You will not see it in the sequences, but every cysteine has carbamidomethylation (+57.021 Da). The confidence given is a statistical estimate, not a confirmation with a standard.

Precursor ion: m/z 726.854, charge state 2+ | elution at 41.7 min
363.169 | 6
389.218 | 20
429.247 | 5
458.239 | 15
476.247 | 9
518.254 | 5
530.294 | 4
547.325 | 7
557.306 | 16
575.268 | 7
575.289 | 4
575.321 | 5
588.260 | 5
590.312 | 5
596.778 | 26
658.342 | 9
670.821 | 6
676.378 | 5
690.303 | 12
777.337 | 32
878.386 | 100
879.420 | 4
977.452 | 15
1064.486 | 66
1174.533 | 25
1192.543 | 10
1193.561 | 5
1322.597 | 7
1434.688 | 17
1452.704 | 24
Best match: LFQSVTSDGGQEGK (99%)
PTMs: none
Formula: C61H97N17O24
Bond coverage: 8 of 13
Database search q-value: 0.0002
Measured neutral mass: 1451.693 Da
Annotation:
int(FQS)	363.169
b3	389.218
b4-H2O	458.239
b4	476.247
y5	518.254
a5	547.325
b5-H2O	557.306
y6	575.268
b5	575.321
y12-NH3++	588.260
y12++	596.778
b6	676.378
y7	690.303
y8	777.337
y9	878.386
y10	977.452
y11	1064.486
y12-H2O	1174.533
y12	1192.543
y13-NH3	1322.597
precursor	1452.704

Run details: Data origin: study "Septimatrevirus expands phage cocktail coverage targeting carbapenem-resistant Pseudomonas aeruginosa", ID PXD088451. Peptides were generated by digestion with trypsin. The spectra were recorded on timsTOF HT.